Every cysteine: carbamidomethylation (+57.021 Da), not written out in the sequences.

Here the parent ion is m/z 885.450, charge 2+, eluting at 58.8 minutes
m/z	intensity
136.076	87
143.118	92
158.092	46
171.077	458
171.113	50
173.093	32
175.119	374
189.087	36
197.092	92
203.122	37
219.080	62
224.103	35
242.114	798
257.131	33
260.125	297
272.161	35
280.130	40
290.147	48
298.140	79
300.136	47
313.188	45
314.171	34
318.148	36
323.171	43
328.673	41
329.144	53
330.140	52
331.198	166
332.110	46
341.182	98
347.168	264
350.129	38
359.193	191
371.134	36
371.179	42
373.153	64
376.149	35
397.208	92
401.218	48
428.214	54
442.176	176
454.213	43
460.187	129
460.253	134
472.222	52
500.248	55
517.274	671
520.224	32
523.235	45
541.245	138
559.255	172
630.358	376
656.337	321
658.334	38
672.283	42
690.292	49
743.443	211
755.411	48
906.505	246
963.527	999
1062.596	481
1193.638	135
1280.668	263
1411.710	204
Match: STAVMSMVGYILGLGDR - 0.80; alternatively STAVMSMVGYIIGLGDR - 0.15
Measured neutral mass: 1768.885 Da
Marked peaks (first sequence): 175.119 y1; 290.147 y2; 347.168 y3; 460.253 y4; 517.274 y5; 630.358 y6; 743.443 y7; 906.505 y8; 963.527 y9; 1062.596 y10; 1193.638 y11; 1280.668 y12; 1411.710 y13; 189.087 b2; 260.125 b3; 359.193 b4; 158.092 y1-NH3; 330.140 y3-NH3; 500.248 y5-NH3; 171.077 b2-H2O; 242.114 b3-H2O; 341.182 b4-H2O; 472.222 b5-H2O; 559.255 b6-H2O; 690.292 b7-H2O; 331.198 a4; 143.118 internal AV-CO; 171.113 internal AV; 173.093 internal TA; 219.080 internal MS; 272.161 internal TAV; 300.136 internal VMS-H2O; 318.148 internal VMS; 136.076 imm Y

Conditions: Sampled organism(s): Homo sapiens. Digestion was done with trypsin. The experiment used HCD for fragmentation.